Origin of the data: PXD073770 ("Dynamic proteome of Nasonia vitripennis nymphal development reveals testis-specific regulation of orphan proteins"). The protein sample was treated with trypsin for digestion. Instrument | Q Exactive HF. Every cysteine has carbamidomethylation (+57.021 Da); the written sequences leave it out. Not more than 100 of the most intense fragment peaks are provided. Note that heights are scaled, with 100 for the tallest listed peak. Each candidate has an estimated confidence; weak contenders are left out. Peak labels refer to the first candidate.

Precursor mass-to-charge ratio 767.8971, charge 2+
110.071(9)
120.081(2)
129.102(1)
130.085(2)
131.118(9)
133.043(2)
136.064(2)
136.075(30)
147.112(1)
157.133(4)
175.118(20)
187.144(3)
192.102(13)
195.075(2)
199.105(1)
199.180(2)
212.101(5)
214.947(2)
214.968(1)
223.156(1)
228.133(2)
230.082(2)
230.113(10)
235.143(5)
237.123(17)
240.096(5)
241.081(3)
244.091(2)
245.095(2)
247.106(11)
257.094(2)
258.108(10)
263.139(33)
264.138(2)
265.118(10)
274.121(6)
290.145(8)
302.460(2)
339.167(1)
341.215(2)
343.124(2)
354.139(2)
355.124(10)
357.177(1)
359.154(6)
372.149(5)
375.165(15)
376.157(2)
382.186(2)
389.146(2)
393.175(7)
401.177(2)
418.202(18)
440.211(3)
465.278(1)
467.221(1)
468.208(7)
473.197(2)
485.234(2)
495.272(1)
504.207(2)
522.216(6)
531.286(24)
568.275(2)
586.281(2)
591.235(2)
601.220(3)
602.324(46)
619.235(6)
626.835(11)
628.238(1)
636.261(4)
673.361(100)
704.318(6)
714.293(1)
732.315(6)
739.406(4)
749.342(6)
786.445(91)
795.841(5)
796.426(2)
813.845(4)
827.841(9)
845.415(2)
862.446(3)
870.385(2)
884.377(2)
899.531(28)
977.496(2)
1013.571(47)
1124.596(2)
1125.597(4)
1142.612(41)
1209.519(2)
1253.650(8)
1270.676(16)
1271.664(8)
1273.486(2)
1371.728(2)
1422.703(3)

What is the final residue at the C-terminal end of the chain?
The residue is arginine (R).

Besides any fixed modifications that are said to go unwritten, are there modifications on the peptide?
No modifications to list.

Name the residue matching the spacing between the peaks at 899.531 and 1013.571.
The separation is 114.040, consistent with asparagine (N) at residue mass 114.043.

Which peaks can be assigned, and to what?
y6 (673.361) | y7 (786.445) | y9 (1013.571) | y5 (602.324) | y10 (1142.612) | imm Y (136.075) | y8 (899.531) | y4 (531.286) | y1 (175.118) | y3 (418.202) | a2 (237.123) | y11 (1270.676) | b3-H2O (375.165) | y11-H2O^2 (626.835) | b2-H2O (247.106) | internal TQ (230.113) | b2 (265.118) | internal QE (258.108) | y2 (290.145) | y11-NH3 (1253.650) | b3 (393.175) | b4 (522.216) | b6 (749.342) | b6-NH3 (732.315) | b5-NH3 (619.235) | internal TQE (359.154) | internal QEN (372.149) | internal TQ-H2O (212.101) | internal QE-H2O (240.096) | b5 (636.261) | y10-NH3 (1125.597) | internal TQEN (473.197) | y10-H2O (1124.596) | y12 (1371.728) | b4-H2O (504.207) | internal QENL (485.234) | internal NLL (341.215) | internal EN (244.091) | y3-NH3 (401.177) | internal NL (228.133) | internal QEN-H2O (354.139) | internal ENL (357.177) | internal ENL-H2O (339.167)

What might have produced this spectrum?
1. YTQENLLAALQDR: firm

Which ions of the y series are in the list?
y1, y2, y3, y4, y5, y6, y7, y8, y9, y10, y11 and y12.

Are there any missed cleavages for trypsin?
No, none.

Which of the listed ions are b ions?
b2, b3, b4, b5 and b6.